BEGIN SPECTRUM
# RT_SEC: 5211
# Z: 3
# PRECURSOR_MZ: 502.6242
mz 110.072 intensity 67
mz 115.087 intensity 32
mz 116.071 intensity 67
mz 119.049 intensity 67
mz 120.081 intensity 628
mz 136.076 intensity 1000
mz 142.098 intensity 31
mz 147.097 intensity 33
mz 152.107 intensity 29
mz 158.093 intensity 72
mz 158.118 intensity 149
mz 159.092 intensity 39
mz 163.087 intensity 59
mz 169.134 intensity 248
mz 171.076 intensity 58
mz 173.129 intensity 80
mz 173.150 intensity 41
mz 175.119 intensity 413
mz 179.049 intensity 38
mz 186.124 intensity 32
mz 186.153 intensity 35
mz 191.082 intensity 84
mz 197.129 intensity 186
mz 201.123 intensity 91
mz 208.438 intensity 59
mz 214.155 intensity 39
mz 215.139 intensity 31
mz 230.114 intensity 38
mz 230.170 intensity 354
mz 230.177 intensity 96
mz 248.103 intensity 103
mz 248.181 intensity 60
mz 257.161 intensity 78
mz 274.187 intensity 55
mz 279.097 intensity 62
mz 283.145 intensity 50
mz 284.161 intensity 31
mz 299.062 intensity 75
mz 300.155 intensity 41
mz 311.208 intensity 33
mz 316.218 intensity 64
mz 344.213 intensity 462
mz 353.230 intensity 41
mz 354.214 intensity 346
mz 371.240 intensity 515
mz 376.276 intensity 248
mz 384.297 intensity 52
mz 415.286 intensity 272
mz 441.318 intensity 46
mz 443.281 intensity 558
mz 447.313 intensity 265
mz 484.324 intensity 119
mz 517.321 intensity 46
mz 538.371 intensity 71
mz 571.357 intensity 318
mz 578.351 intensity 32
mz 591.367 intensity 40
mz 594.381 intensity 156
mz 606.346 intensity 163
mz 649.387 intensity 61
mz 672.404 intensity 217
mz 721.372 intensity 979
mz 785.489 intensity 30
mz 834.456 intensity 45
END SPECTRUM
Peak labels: imm. Y at 136.076, b4 at 721.372, b2 at 443.281, y3 at 371.240, b1 at 344.213, y1 at 175.119, intact tag at 230.170, y3-NH3 at 354.214, y5 at 571.357, a2 at 415.286, internal PV-CO at 169.134, y6 at 672.404, internal PV at 197.129, b3 at 606.346, y4 at 484.324, internal SI at 201.123, internal SI-CO at 173.129, y2-NH3 at 257.161, y1-NH3 at 158.093, a1 at 316.218, internal YD at 279.097, y2 at 274.187, b5 at 834.456, y3-H2O at 353.230, y3²⁺ at 186.124, a3 at 578.351, internal LT at 215.139, y7 at 785.489
Top candidate: (tmt)-NVYDLTSIPVR
How sure: confident
Modified residues: a TMT 6/10/11-plex tag on the N-terminus
Monoisotopic mass: 1504.8452 Da
Precursor error: +3.7 ppm
Share of listed intensity explained: 69%
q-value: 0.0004
Protein: FAS-associated factor 1 (FAF1, Q9UNN5)
Protein positions: 223-233
Organism: Homo sapiens

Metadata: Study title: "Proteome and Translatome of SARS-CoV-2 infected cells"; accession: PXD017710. Sample species: Homo sapiens. Experimental condition: run type: fraction series; material: cells; fraction: 5. The peptides result from digestion with trypsin. Instrument: Q Exactive HF; fragmentation: HCD.